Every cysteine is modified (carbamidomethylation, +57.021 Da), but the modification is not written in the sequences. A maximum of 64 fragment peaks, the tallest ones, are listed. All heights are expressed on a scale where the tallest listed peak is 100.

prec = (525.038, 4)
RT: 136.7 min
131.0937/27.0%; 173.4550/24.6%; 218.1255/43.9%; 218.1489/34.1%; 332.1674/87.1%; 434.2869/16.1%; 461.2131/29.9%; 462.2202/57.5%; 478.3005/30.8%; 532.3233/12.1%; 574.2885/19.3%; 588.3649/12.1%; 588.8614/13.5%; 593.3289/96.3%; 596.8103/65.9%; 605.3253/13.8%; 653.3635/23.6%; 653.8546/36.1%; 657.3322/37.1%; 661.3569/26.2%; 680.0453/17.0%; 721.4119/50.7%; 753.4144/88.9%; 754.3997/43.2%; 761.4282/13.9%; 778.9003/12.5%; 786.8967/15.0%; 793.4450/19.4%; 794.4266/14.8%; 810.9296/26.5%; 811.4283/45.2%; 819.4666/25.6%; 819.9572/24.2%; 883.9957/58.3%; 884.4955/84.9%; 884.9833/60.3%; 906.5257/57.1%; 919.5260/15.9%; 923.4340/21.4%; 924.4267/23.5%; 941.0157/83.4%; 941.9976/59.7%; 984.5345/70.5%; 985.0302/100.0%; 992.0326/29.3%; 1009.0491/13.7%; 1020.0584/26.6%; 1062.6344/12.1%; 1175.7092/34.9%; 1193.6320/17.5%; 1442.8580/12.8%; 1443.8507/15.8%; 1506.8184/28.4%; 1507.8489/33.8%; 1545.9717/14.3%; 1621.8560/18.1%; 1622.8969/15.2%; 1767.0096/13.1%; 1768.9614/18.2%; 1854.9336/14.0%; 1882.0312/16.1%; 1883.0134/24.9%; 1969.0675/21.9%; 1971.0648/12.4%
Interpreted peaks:
131.0937,z1
218.1255,z2
332.1674,z3
461.2131,z4
657.3322,z6
923.4340,z8
462.2202,z8^2
596.8103,z10^2
653.3635,z11^2
753.4144,z13^2
810.9296,z14^2
661.3569,z17^3
218.1489,c2
478.3005,c4
593.3289,c5
793.4450,c7
906.5257,c8
1062.6344,c9
1175.7092,c10
588.3649,c10^2
721.4119,c12^2
819.4666,c14^2
1767.0096,c15
883.9957,c15^2
941.0157,c16^2
984.5345,c17^2
1193.6320,z10+1
1506.8184,z13+1
1621.8560,z14+1
588.8614,c10^2 M+1
811.4283,z14^2 M+1
884.4955,c15^2 M+1
985.0302,c17^2 M+1
Proposed peptides:
  VTFIDTVLRIEHVPENSK [near certain]
PTMs: none; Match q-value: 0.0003; Species: Mus musculus; Precursor neutral mass: 2096.123 Da; Order not shown by the fragments: F3-I4, T6-V7, E11-H12, V13-P14

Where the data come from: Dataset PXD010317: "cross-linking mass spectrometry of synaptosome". Sample species: Mus musculus. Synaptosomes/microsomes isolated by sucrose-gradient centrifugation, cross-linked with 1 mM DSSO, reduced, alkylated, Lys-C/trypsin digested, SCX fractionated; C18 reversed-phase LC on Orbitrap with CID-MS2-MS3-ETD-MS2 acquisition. Experimental condition: run type: fraction series; strain: C57BL/6; material: hippocampus; extract: synaptosome fraction; treatment: DSSO cross-linking; fraction: SCX fraction 17. Digestion of the proteins employed trypsin. The fragmentation method was ETD, and the measurements were made on LTQ Orbitrap Elite.